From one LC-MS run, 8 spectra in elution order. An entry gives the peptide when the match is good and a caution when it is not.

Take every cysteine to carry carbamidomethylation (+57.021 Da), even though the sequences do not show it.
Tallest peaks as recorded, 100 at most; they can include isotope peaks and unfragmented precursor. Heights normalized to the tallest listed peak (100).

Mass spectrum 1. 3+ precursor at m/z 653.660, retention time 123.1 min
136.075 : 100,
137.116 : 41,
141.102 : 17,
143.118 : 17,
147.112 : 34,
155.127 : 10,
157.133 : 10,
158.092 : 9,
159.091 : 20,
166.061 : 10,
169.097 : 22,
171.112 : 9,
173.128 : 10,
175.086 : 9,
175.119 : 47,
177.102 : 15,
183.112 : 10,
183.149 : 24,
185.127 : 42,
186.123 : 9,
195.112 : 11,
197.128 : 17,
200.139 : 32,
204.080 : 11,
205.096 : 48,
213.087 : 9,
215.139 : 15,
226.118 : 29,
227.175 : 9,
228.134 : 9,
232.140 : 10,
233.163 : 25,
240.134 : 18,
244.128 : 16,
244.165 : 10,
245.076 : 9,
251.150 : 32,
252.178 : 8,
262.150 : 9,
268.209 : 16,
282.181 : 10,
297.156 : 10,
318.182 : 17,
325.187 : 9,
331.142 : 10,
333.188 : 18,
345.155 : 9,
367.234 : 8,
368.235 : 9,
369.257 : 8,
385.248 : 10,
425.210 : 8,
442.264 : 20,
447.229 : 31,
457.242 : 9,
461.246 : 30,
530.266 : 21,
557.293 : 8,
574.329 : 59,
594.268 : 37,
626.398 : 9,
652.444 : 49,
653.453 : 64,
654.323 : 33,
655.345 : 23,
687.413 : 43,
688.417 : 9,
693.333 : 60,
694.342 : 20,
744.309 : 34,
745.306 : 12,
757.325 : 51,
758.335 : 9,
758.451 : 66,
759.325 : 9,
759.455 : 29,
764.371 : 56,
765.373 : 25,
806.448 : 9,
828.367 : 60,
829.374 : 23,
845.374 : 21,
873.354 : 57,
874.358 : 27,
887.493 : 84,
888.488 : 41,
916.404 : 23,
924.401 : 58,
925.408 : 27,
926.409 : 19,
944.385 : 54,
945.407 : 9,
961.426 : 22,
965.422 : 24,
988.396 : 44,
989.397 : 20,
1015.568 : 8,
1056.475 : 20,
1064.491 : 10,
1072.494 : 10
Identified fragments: 175.119: y1; 262.150: y2; 333.188: y3; 461.246: y4; 574.329: y5; 687.413: y6; 758.451: y7; 887.493: y8; 744.309: b6; 873.354: b7; 944.385: b8; 1072.494: b9; 693.333: b12 2+; 158.092: y1-NH3; 916.404: a8; 442.264: internal KEAL; 688.417: y6 isotope; 745.306: b6 isotope; 759.455: y7 isotope; 874.358: b7 isotope; 888.488: y8 isotope
Call: ERQ(+0.98)EAEEAKEALLQASR
Confidence in the match: fairly confident
Runners-up: nothing close
Mods: deamidation on Q3
Source protein: Moesin (MSN, P26038)

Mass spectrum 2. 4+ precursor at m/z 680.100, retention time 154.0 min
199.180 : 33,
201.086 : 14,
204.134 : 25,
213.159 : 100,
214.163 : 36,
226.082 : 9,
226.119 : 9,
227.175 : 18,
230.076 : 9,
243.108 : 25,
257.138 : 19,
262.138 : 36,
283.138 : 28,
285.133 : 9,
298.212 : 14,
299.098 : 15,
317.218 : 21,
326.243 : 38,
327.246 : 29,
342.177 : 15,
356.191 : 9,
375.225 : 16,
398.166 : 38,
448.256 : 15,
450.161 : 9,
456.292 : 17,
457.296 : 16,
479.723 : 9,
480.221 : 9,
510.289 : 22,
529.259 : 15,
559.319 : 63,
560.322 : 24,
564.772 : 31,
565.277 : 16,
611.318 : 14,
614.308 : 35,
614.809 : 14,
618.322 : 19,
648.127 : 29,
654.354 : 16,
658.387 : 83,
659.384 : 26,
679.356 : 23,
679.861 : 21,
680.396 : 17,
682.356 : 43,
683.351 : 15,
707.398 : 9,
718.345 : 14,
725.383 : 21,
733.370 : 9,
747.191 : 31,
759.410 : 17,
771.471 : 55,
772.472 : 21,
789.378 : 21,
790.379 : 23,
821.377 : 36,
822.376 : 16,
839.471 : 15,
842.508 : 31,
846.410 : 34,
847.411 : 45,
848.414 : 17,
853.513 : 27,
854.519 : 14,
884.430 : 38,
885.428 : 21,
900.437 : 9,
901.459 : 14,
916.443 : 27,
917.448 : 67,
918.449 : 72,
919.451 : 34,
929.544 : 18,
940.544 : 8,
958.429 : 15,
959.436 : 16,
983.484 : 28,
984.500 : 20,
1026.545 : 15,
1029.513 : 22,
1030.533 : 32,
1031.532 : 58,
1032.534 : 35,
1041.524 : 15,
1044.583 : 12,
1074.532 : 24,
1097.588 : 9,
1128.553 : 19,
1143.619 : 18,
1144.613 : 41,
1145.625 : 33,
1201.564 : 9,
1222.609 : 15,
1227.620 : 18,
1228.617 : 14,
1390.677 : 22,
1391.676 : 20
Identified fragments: 204.134: y2; 317.218: y3; 559.319: y5; 658.387: y6; 771.471: y7; 842.508: y8; 929.544: y9; 1044.583: y10; 821.377: b7; 958.429: b8; 479.723: b8 2+; 529.259: b9 2+; 1128.553: b10; 564.772: b10 2+; 1227.620: b11; 614.308: b11 2+; 1390.677: b12; 1026.545: y10-H2O; 283.138: internal PAN; 342.177: internal VNQ; 356.191: internal NQL; 398.166: internal PAND; 480.221: b8 2+ isotope; 560.322: y5 isotope; 565.277: b10 2+ isotope; 614.809: b11 2+ isotope; 772.472: y7 isotope; 822.376: b7 isotope; 959.436: b8 isotope; 1228.617: b11 isotope; 1391.676: b12 isotope
Call: IRYESGDHVAVYPANDSALVNQLGK at M+1
Confidence in the match: fairly confident
Runners-up: nothing close
Mods: none
Source protein: NADPH--cytochrome P450 reductase (POR, P16435)

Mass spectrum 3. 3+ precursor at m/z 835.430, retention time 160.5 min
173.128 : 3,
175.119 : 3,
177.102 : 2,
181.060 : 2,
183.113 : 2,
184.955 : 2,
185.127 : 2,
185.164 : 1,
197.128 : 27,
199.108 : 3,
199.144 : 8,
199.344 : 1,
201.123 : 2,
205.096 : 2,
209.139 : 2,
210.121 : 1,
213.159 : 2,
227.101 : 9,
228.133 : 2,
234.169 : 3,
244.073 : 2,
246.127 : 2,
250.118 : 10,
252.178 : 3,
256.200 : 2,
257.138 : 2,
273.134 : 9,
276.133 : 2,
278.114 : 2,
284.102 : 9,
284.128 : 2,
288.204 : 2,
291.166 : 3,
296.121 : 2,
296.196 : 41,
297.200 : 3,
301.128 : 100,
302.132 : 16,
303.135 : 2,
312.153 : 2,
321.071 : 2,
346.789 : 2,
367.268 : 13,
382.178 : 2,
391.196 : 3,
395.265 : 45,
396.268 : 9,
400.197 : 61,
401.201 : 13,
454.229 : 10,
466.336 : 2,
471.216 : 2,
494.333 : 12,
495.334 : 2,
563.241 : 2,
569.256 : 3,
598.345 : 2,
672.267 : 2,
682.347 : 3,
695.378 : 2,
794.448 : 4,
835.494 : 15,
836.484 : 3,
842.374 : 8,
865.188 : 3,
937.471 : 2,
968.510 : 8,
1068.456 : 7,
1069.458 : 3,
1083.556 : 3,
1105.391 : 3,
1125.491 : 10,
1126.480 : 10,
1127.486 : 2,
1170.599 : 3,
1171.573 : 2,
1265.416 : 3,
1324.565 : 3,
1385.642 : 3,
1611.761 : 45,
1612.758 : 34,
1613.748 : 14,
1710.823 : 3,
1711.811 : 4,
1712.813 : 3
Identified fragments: 175.119: y1; 288.204: y2; 968.510: y8; 1083.556: y9; 1385.642: y13; 1611.761: y15; 1710.823: y16; 301.128: b2; 400.197: b3; 695.378: b6; 794.448: b7; 273.134: a2; 185.127: internal AI; 197.128: internal VP; 199.108: internal PE-CO; 199.144: internal VV; 227.101: internal PE; 296.196: internal VPV; 395.265: internal VPVV; 494.333: internal PVVVV; 297.200: internal VPV isotope; 302.132: b2 isotope; 303.135: b2 2nd isotope; 396.268: internal VPVV isotope; 401.201: b3 isotope; 495.334: internal PVVVV isotope; 1612.758: y15 isotope
Call: YHVPVVVVPEGSASDTHEQ(+0.98)AILR
Confidence in the match: fairly confident
Runners-up: nothing close
Mods: deamidation on Q19
Source protein: Dolichyl-diphosphooligosaccharide--protein glycosyltransferase subunit 2 (RPN2, P04844)

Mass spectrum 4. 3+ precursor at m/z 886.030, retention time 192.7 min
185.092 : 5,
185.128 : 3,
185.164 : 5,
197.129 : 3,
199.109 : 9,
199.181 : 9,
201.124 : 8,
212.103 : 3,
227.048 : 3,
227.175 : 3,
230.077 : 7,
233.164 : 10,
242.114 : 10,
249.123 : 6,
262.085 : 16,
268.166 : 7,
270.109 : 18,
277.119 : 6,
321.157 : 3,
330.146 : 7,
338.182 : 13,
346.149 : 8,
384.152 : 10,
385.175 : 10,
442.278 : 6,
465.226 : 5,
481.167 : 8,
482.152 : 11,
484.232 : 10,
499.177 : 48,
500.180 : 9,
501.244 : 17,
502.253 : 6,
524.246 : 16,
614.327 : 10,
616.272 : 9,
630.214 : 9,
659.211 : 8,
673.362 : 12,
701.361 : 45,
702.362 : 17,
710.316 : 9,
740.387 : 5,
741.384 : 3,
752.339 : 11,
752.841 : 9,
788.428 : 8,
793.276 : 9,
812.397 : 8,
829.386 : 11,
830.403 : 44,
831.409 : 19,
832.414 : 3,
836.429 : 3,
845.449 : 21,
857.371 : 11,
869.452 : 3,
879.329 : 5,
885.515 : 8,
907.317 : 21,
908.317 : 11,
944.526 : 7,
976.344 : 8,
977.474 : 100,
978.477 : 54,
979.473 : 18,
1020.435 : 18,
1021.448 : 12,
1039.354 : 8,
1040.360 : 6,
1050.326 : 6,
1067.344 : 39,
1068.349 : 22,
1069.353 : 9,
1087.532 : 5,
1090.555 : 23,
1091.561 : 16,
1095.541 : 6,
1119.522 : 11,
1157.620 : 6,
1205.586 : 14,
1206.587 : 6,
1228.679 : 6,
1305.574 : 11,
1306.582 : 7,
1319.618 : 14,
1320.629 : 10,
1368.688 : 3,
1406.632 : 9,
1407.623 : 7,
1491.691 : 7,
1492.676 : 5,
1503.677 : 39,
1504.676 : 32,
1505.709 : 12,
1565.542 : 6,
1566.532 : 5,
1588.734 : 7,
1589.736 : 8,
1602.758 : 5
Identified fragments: 338.182: y2; 501.244: y3; 614.327: y4; 701.361: y5; 830.403: y6; 977.474: y7; 1090.555: y8; 1205.586: y9; 1319.618: y10; 1491.691: y12; 1588.734: y13; 262.085: b2; 630.214: b5; 793.276: b6; 907.317: b7; 1067.344: b8; 321.157: y2-NH3; 812.397: y6-H2O; 1050.326: b8-NH3; 1039.354: a8; 201.124: internal SL; 230.077: internal DN; 249.123: internal FE-CO; 270.109: internal PGD; 277.119: internal FE; 384.152: internal PGDN; 499.177: internal PGDND; 500.180: internal PGDND isotope; 702.362: y5 isotope; 831.409: y6 isotope; 832.414: y6 2nd isotope; 908.317: b7 isotope; 978.477: y7 isotope; 979.473: y7 2nd isotope; 1040.360: a8 isotope; 1068.349: b8 isotope; 1069.353: b8 2nd isotope; 1091.561: y8 isotope; 1206.587: y9 isotope; 1320.629: y10 isotope; 1589.736: y13 isotope
Call: TCACHYNCPGDNDIFESLYYR at M+1
Confidence in the match: fairly confident
Runners-up: nothing close
Mods: only the fixed ones
Source protein: CCN family member 2 (CCN2, P29279)

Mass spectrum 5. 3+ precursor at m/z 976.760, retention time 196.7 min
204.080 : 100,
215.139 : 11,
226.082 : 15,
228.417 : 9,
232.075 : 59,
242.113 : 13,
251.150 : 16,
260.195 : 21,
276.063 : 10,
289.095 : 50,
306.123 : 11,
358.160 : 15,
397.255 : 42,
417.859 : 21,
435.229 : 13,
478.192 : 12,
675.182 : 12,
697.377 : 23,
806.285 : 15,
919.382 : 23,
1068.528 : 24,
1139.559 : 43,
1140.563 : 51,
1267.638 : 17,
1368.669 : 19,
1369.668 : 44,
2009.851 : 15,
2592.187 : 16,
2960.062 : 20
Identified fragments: 260.195: y2; 397.255: y3; 697.377: y5; 1068.528: y8; 1139.559: y9; 1267.638: y10; 1368.669: y11; 232.075: b2; 289.095: b3; 806.285: b7; 919.382: b8; 675.182: b6-H2O; 204.080: a2; 251.150: internal HL; 276.063: internal CD; 358.160: internal DEL; 478.192: internal FSNE; 1140.563: y9 isotope; 1369.668: y11 isotope
Call: CAGCDELIFSNEYTQAENQNWHLK at M+1
Confidence in the match: tentative
Runners-up: CAGCDELIFSN(+0.98)EYTQAENQNWHLK - doubtful
Deamidation and a 13C precursor both add about 1 Da.
Source protein: Testin (TES, Q9UGI8)

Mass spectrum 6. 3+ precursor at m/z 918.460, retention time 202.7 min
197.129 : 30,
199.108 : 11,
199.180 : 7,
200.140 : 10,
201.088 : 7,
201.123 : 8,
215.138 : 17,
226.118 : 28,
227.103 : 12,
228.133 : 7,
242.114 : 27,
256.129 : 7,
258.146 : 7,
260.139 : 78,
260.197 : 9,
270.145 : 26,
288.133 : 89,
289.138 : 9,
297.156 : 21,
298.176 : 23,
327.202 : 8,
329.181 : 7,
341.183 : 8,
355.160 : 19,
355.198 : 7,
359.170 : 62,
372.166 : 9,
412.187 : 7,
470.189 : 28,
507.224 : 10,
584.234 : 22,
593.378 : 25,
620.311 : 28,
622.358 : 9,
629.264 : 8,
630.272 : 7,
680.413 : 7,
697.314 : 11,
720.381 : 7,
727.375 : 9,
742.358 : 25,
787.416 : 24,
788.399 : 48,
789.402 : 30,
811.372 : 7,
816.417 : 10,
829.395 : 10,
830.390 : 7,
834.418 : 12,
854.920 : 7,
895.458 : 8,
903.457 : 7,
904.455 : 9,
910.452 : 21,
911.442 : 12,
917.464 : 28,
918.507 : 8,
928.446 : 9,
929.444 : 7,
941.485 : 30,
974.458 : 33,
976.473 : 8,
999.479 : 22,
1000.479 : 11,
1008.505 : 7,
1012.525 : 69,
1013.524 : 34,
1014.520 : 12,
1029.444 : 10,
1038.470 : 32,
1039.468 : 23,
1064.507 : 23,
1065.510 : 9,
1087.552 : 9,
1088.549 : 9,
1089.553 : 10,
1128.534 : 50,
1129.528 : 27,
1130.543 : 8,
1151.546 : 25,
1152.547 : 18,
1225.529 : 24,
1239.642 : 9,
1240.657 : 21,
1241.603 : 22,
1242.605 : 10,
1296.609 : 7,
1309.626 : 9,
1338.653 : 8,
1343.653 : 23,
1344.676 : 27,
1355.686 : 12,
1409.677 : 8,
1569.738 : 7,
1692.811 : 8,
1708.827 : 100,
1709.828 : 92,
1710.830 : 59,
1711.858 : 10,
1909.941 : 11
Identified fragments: 260.197: y2; 593.378: y5; 680.413: y6; 941.485: y8; 1012.525: y9; 1239.642: y11; 1708.827: y15; 854.920: y15 2+; 288.133: b2; 359.170: b3; 727.375: b7-H2O; 260.139: a2; 258.146: internal AVS; 298.176: internal SIP; 355.160: internal PEQ; 470.189: internal PEQD; 584.234: internal PEQDN; 697.314: internal PEQDNI; 289.138: b2 isotope; 1013.524: y9 isotope; 1014.520: y9 2nd isotope; 1709.828: y15 isotope; 1710.830: y15 2nd isotope
Call: TWALTTAVSIPEQDNIACTSPHVLK at M+1
Confidence in the match: leaning
Runners-up: TWALTTAVSIPEQDN(+0.98)IACTSPHVLK - doubtful
Deamidation and a 13C precursor both add about 1 Da.
Source protein: Immunoglobulin superfamily containing leucine-rich repeat protein (ISLR, O14498)

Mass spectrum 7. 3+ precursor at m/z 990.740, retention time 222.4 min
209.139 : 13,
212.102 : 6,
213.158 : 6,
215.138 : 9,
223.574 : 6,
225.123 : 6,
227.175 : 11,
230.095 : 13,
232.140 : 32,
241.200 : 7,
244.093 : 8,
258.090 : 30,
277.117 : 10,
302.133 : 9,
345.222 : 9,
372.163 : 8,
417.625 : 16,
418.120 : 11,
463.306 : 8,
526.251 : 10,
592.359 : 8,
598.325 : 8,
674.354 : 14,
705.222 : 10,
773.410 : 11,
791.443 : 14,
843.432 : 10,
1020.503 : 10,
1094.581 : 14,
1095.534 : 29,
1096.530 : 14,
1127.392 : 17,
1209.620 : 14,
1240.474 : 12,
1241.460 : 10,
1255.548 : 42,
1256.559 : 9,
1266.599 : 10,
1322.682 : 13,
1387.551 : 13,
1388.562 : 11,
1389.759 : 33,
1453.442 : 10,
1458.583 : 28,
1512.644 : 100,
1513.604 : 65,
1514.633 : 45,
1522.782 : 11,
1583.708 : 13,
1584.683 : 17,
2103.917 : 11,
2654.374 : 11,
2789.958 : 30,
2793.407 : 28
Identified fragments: 232.140: y2; 345.222: y3; 791.443: y7; 1095.534: y10; 1255.548: y11; 1512.644: y13; 1583.708: y14; 705.222: b5; 1127.392: b8; 1240.474: b9; 1387.551: b10; 1458.583: b11; 1020.503: y9-H2O; 418.120: internal PCC; 1096.530: y10 isotope; 1256.559: y11 isotope; 1388.562: b10 isotope
Call: YCEHDFQM(+15.99)LFAPCCGSCGEFIIGR
Confidence in the match: fairly confident
Runners-up: nothing close
Mods: oxidation on M8
Source protein: LIM and senescent cell antigen-like-containing domain protein 2 (LIMS2, Q7Z4I7)

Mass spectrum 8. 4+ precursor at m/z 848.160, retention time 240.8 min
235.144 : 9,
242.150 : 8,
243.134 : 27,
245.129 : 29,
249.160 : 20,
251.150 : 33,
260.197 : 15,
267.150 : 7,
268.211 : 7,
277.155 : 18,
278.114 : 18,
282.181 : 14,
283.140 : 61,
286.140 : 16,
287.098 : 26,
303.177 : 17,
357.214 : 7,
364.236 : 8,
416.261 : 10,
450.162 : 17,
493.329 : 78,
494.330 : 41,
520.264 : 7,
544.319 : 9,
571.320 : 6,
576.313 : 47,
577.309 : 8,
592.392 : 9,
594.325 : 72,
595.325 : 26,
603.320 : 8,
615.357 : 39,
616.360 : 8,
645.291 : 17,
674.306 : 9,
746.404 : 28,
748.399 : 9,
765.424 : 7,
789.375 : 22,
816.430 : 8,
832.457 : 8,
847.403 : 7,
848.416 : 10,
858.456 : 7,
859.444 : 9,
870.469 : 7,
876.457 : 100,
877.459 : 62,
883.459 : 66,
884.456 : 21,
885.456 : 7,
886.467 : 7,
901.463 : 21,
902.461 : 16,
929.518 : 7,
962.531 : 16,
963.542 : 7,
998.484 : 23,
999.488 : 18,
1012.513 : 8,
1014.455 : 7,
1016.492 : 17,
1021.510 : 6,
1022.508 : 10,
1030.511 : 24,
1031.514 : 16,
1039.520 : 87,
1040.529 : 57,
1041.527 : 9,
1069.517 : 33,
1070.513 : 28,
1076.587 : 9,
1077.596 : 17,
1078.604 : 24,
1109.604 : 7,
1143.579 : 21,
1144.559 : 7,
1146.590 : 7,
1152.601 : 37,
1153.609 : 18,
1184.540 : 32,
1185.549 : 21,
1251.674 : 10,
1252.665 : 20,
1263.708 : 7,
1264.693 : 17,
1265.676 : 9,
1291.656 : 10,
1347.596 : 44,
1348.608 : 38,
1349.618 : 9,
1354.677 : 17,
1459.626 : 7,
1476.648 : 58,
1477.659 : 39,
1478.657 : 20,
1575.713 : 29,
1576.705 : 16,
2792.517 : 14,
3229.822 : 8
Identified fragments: 303.177: y2; 416.261: y3; 544.319: y4; 615.357: y5; 746.404: y6; 883.459: y7; 998.484: y8; 1069.517: y9; 1184.540: y10; 674.306: y11 2+; 1476.648: y12; 1575.713: y13; 251.150: b2; 364.236: b3; 594.325: b5; 748.399: b7; 876.457: b8; 1039.520: b9; 520.264: b9 2+; 1152.601: b10; 1251.674: b11; 1459.626: y12-NH3; 576.313: b5-H2O; 1021.510: b9-H2O; 242.150: internal QL; 243.134: internal LE; 249.160: internal YL-CO; 277.155: internal YL; 283.140: internal PGQ; 286.140: internal GDL; 595.325: b5 isotope; 616.360: y5 isotope; 877.459: b8 isotope; 884.456: y7 isotope; 885.456: y7 2nd isotope; 886.467: y7 3rd isotope; 999.488: y8 isotope; 1040.529: b9 isotope; 1041.527: b9 2nd isotope; 1070.513: y9 isotope; 1153.609: b10 isotope; 1185.549: y10 isotope; 1477.659: y12 isotope; 1478.657: y12 2nd isotope; 1576.705: y13 isotope
Call: HLLETPGQYLVYN(+0.98)GDLVEYDADHMAQLQR
Confidence in the match: fairly confident
Runners-up: HLLETPGQYLVYNGDLVEYDADHMAQLQR at M+1 - doubtful
Deamidation and a 13C precursor both add about 1 Da.
Mods: deamidation on N13
Source protein: Exocyst complex component 8 (EXOC8, Q8IYI6)

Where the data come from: Sample origin: Homo sapiens. The sample: material: eutopic endometrial stromal cells; clinical group: control (no endometriosis); method: SILAC spike-in standard, Q Exactive LC-MS/MS. Digested with trypsin. The fragmentation method was HCD.